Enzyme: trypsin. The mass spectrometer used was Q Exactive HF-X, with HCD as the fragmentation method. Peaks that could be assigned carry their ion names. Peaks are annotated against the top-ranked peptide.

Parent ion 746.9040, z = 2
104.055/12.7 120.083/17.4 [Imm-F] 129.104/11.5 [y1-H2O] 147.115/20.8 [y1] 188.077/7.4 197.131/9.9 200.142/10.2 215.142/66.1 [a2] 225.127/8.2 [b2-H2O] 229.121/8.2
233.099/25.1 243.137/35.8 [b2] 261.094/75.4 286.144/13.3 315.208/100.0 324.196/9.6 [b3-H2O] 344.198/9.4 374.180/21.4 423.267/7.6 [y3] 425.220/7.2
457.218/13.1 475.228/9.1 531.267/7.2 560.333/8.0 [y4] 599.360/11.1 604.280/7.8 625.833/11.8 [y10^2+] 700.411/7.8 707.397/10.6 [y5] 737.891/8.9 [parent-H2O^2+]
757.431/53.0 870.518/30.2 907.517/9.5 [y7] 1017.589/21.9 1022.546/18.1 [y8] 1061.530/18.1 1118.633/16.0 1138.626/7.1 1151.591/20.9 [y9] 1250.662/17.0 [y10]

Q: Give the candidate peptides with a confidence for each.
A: {"EIVEDSIFHYLK": "90%"}
Probably mixed in: MELTFLGTGAGVPAK, 2+, precursor 746.40. Ions: b2 261.094, y3 315.208, b3 374.180, b4 475.228, y7 599.360, y8 700.411, y9 757.431, y10 870.518, y11 1017.589, y12 1118.633